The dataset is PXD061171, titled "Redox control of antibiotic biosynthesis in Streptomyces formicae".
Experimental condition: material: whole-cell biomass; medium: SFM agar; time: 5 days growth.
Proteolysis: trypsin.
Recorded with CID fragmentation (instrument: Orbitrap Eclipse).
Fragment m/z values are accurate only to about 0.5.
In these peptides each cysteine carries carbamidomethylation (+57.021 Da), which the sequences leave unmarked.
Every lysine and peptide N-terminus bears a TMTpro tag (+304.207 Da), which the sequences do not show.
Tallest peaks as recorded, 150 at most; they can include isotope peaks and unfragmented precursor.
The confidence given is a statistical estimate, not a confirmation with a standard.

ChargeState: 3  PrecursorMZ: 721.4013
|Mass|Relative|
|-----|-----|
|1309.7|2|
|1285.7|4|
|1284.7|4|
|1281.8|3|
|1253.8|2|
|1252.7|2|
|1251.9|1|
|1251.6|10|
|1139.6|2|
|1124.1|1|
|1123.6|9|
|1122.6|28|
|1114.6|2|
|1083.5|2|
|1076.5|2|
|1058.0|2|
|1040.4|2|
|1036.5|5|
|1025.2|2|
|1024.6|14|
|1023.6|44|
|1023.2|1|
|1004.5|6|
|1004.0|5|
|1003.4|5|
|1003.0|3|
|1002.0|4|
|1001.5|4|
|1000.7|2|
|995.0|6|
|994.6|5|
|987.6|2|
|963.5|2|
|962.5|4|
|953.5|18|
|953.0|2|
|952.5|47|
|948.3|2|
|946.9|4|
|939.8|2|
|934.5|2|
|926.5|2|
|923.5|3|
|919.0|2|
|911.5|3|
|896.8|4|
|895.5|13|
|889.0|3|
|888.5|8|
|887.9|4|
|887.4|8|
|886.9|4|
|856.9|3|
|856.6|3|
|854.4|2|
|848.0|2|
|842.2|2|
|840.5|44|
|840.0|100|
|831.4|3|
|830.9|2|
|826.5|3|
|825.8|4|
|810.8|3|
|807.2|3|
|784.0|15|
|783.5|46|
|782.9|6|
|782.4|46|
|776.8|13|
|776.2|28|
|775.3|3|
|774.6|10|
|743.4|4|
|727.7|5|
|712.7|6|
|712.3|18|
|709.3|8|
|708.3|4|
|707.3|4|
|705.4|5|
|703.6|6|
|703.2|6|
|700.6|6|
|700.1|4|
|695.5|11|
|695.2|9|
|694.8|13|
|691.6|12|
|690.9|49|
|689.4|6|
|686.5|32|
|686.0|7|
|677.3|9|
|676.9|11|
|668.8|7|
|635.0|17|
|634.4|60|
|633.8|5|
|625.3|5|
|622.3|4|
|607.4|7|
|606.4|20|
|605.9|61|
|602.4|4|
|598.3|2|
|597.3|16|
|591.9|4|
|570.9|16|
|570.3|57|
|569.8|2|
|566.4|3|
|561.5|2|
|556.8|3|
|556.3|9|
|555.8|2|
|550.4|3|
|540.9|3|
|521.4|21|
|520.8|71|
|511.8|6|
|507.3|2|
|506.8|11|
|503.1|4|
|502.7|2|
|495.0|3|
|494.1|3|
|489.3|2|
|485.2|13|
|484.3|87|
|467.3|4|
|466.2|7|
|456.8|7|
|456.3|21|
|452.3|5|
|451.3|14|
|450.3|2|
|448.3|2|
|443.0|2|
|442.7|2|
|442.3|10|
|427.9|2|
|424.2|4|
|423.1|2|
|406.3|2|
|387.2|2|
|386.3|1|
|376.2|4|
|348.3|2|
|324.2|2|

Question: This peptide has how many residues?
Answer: 18 amino acid residues.

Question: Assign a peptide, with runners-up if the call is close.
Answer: ALLDGHEVAGIGQLPPDR
P(correct): 0.99

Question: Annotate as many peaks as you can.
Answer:
| m/z | ion |
|---|---|
| 387.2 | y3 |
| 484.3 | y4 |
| 597.3 | y5 |
| 782.4 | y7 |
| 895.5 | y8 |
| 952.5 | y9 |
| 1023.6 | y10 |
| 1122.6 | y11 |
| 1251.6 | y12 |
| 694.8 | y13++ |
| 376.2 | b1 |
| 489.3 | b2 |
| 602.4 | b3 |
| 911.5 | b6 |
| 456.3 | b6++ |
| 520.8 | b7++ |
| 1139.6 | b8 |
| 570.3 | b8++ |
| 605.9 | b9++ |
| 634.4 | b10++ |
| 690.9 | b11++ |
| 783.5 | b13++ |
| 840.0 | b14++ |
| 994.6 | b17++ |
| 466.2 | y4-H2O |
| 774.6 | b13-H2O++ or b5 |
| 485.2 | y4 13C |
| 598.3 | y5 13C |
| 1024.6 | y10 13C |
| 1123.6 | y11 13C |

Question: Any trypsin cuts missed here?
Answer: None.